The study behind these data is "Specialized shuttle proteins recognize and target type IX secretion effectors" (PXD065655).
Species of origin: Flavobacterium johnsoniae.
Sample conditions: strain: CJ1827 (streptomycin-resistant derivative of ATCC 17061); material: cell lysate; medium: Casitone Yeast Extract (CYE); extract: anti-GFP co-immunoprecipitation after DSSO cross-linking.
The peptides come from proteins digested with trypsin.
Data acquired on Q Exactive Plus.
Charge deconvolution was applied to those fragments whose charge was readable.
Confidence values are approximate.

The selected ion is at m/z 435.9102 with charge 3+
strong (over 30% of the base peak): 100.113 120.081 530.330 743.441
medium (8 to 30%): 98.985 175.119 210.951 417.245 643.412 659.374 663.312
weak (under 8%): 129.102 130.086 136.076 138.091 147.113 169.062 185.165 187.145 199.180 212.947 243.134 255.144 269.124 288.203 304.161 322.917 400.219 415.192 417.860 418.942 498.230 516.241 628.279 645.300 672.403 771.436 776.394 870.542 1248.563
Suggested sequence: KGNDTFIILER
How sure: 0.99
Could also be: n/a
Mods: none; Monoisotopic mass: 1304.7089 Da; Intensity explained: 36%; Bond coverage: 7 of 10; Precursor neutral mass: 1304.709 Da; Order taken from the database: K1-D4
Fragment matches: {"120.08": "imm F", "175.12": "y1", "304.16": "y2", "400.22": "y3-NH3", "415.19": "b4", "417.25": "y3", "498.23": "b5-H2O", "516.24": "b5", "530.33": "y4", "643.41": "y5", "645.30": "b6-H2O", "663.31": "b6", "776.39": "b7"}